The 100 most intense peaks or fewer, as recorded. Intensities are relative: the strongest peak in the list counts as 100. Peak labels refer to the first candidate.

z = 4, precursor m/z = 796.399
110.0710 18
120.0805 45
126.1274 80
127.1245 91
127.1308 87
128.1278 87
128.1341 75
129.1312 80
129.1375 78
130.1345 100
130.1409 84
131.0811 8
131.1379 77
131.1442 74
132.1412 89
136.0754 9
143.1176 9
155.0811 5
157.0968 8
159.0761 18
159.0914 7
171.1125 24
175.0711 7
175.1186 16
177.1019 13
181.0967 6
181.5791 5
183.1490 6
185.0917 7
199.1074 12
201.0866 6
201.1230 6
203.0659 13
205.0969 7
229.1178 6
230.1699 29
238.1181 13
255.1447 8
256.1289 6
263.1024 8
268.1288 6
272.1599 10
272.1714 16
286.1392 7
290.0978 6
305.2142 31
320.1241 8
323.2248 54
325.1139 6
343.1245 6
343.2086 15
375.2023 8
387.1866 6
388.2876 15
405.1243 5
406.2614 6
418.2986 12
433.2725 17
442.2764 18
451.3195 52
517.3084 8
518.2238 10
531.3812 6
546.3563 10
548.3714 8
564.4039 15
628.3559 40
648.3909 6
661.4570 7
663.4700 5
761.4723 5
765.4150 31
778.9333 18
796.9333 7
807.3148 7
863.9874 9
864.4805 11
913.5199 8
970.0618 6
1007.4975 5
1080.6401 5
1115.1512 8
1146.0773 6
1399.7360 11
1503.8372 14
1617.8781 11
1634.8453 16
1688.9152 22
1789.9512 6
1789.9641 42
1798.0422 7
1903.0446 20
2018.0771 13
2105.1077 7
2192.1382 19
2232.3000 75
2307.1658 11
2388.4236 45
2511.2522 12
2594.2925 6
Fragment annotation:
- 175.1186: y1
- 272.1714: y2
- 343.2086: y3
- 442.2764: y4
- 628.3559: y5
- 765.4150: y6
- 864.4805: y7
- 406.2614: b1
- 255.1447: y2-NH3
- 548.3714: a3
- 110.0710: imm(H)
- 120.0805: imm(F)
- 159.0914: imm(W)
- 305.2142: intact tag
- 126.1274: reporter
- 127.1245: reporter
- 127.1308: reporter
- 128.1278: reporter
- 128.1341: reporter
- 129.1312: reporter
- 129.1375: reporter
- 130.1345: reporter
- 130.1409: reporter
- 131.1379: reporter
- 131.1442: reporter
- 132.1412: reporter
Likeliest peptide: [TMTpro]-TGLDSPTGFDSSDITANSFTVHWVAPR
Certainty: 90%
PTMs: a TMTpro tag on the N-terminus | Calculated monoisotopic mass: 3181.5641 Da | Matched intensity: 58% | Backbone bonds with an ion: 8 of 26 | Protein match: Fibronectin (Fn1, P11276) | Precursor neutral mass: 3181.567 Da | Stretches of unproven order: G2-T20

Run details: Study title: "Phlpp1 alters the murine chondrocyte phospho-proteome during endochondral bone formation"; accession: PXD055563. Sampled organism(s): Mus musculus. The sample: material: chondrocytes; extract: total protein (unenriched); fraction: 07. Digested with trypsin. Acquired on Orbitrap Fusion Lumos.